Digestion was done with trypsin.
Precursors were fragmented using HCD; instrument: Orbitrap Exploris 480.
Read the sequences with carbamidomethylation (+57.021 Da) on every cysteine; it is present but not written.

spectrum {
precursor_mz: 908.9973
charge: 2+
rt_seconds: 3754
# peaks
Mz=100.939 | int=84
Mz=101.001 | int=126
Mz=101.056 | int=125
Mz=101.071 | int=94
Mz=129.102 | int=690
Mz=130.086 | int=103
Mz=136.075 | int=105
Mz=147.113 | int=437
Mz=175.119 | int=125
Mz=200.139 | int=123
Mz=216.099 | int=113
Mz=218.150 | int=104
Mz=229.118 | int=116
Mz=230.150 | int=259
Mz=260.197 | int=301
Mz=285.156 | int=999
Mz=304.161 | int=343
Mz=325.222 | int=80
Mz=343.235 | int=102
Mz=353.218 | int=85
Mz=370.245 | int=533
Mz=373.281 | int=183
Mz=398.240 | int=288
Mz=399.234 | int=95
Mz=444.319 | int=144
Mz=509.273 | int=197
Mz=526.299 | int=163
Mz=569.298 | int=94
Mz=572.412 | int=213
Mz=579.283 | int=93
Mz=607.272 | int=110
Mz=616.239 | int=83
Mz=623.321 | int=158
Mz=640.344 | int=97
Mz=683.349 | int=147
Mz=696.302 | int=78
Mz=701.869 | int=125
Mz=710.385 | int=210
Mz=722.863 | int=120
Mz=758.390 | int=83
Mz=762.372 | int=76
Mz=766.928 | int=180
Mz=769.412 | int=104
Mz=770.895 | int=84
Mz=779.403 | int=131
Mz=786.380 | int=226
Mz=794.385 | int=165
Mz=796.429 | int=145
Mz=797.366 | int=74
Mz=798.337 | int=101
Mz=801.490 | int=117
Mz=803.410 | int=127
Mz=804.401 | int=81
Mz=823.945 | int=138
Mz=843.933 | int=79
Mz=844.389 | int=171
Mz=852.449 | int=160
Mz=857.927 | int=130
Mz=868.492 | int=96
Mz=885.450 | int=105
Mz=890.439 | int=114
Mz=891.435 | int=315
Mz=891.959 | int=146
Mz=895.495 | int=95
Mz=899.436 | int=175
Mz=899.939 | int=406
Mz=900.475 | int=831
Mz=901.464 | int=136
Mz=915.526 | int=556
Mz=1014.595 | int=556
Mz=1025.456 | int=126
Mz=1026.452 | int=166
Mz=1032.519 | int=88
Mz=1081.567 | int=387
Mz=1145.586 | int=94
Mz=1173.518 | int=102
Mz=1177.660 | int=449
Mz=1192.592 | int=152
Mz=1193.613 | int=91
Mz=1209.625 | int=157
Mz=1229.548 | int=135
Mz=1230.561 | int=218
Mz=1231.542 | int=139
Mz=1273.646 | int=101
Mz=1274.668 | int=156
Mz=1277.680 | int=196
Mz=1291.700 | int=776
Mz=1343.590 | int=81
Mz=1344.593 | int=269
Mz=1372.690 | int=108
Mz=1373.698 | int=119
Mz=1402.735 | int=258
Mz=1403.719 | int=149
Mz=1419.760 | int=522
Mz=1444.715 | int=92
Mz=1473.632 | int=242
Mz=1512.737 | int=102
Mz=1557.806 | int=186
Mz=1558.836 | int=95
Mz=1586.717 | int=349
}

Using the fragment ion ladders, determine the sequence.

Precursor record: m/z 908.9973 | charge 2+ | neutral mass 1815.980 Da.

Reading from the C-terminal end, the y series starts at water plus a proton (19.018):
y1 147.113: +128.095 = K
y2 260.197: +113.084 = L/I
y3 373.281: +113.084 = L/I
y4 444.319: +71.038 = A
y5 572.412: +128.093 = K
y7 801.490: +229.078 = a gap consistent with D + N
y8 915.526: +114.036 = N
y9 1014.595: +99.069 = V
y10 1177.660: +163.065 = Y
y11 1291.700: +114.040 = N
y12 1419.760: +128.060 = Q
Intact peptide (MH+) less the final y ion: 397.23 = an unread stretch

b ladder from the N-terminus, baseline proton = 1.007:
b? 285.156: +284.149 = a gap consistent with Q + R
b? 398.240: +113.084 = L/I
b? 526.299: +128.059 = Q
b? 640.344: +114.045 = N
b? 803.410: +163.066 = Y
b? 1444.715: +641.305 = an unread stretch
b? 1557.806: +113.091 = L/I
Delta mass, final b ion to full peptide (MH+ minus water): 241.17 = a gap consistent with K + L/I

Partial sequence: [gap 284.149]LQNYVN[gap 229.078]KALLK. Leu and Ile weigh the same, so both are written L.

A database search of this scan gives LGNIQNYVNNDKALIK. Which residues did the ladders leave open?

284.149 = LGN (calculated 284.148)
229.078 = ND (calculated 229.070)
Whole peptide: calculated 1815.984 Da, measured 1815.980.

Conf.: 99%
Fragment matches: {"147.11": "y1", "260.20": "y2", "373.28": "y3", "444.32": "y4", "572.41": "y5", "801.49": "y7", "915.53": "y8", "1014.60": "y9", "1177.66": "y10", "1291.70": "y11", "1419.76": "y12", "710.39": "y12++", "766.93": "y13++", "823.95": "y14++", "852.45": "y15++", "285.16": "b3", "398.24": "b4", "526.30": "b5", "640.34": "b6", "803.41": "b7", "1444.72": "b13", "722.86": "b13++", "1557.81": "b14", "779.40": "b14++", "129.10": "y1-H2O", "130.09": "y1-NH3", "1274.67": "y11-NH3", "1402.74": "y12-NH3", "701.87": "y12-NH3++", "509.27": "b5-NH3", "623.32": "b6-NH3", "786.38": "b7-NH3", "885.45": "b8-NH3", "770.90": "b14-NH3++", "370.25": "a4", "200.14": "int(KA)", "101.07": "Imm-Q", "136.08": "Imm-Y"}
Probable second peptide in the scan: TKLENGFDLTNYDER (2+), giving y1 175.12, b2 230.15, y2 304.16, b3 343.24, y8 1025.46, y10 1229.55, y11 1343.59